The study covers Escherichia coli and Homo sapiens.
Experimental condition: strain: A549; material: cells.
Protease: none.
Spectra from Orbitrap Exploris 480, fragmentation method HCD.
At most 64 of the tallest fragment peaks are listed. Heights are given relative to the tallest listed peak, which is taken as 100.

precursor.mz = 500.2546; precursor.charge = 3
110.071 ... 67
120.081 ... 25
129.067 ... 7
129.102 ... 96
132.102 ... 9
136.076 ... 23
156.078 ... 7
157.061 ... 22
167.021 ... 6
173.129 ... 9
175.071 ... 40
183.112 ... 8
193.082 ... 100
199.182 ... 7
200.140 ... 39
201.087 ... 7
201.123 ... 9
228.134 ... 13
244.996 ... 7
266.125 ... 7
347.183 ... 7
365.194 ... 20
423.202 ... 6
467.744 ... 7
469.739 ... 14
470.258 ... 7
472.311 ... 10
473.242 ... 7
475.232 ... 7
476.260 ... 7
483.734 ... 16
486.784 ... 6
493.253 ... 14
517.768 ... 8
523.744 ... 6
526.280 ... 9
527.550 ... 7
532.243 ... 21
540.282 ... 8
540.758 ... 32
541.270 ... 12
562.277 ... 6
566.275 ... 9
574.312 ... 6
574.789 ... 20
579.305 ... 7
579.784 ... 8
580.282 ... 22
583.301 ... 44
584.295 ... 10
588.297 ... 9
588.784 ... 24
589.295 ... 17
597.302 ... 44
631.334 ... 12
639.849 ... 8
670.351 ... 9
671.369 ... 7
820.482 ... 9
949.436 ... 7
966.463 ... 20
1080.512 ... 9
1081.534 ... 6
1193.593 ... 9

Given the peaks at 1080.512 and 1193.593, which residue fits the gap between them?
The separation is 113.081, consistent with leucine or isoleucine (L/I) at residue mass 113.084.

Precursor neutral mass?
(m/z − 1.00728) × 3 = 1497.742 Da.

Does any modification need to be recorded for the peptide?
None.

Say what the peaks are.
193.082 (y2 +SS), 228.134 (b2 +NL), 365.194 (b3 +H), 493.253 (b4 +Q), 580.282 (b5 +S), 966.463 (b8 +KEE), 483.734 (b8^2), 1080.512 (b9 +N), 540.758 (b9^2), 1193.593 (b10 +L), 597.302 (b10^2), 175.071 (y2-H2O), 347.183 (b3-H2O), 475.232 (b4-H2O), 562.277 (b5-H2O), 949.436 (b8-NH3), 532.243 (b9-NH3^2), 588.297 (b10-H2O^2), 588.784 (b10-NH3^2), 200.140 (a2), 173.129 (int IS-CO), 183.112 (int IS-H2O), 201.123 (int IS), 266.125 (int HQ), 470.258 (int ENLI), 110.071 (Imm-H)

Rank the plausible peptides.
1. NLHQSKEENLISS | 99%